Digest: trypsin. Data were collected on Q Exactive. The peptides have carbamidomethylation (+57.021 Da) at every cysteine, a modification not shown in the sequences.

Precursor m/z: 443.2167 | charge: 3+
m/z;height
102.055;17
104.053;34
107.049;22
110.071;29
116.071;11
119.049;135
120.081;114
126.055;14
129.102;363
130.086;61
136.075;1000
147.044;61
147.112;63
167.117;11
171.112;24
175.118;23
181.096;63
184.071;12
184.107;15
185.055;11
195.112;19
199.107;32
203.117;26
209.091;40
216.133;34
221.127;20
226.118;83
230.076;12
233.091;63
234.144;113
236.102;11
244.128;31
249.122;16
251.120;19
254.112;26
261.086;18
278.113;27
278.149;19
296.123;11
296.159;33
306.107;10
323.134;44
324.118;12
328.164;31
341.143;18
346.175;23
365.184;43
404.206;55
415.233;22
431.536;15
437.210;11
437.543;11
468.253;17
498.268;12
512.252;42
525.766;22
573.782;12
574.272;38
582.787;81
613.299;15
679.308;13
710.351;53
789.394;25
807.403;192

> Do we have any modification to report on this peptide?
None.

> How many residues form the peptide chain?
11 amino acid residues.

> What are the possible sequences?
- YNDKPPTFMSK: almost certain

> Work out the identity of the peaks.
{"104.053": "immonium M", "120.081": "immonium F", "129.102": "y1-H2O", "130.086": "y1-NH3", "136.075": "immonium Y", "147.112": "y1", "167.117": "int PP-CO", "171.112": "int PT-CO", "181.096": "int PT-H2O", "195.112": "int PP", "199.107": "int PT", "216.133": "y2-H2O", "221.127": "int TF-CO", "230.076": "int ND", "234.144": "y2", "244.128": "int DK", "249.122": "int TF", "261.086": "b2-NH3", "278.113": "b2", "278.149": "int PPT-H2O", "296.159": "int PPT", "328.164": "int PTF-H2O", "346.175": "int PTF", "365.184": "y3", "404.206": "y7++", "437.210": "prec-H2O+++", "437.543": "prec-NH3+++", "468.253": "y8++", "512.252": "y4", "525.766": "y9++", "573.782": "y10-H2O++", "574.272": "y10-NH3++", "582.787": "y10++", "613.299": "y5", "710.351": "y6", "789.394": "y7-H2O", "807.403": "y7"}

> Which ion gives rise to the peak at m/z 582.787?
Identity of m/z 582.787: y10++ - the last 10 residues (NDKPPTFMSK), charge 2+.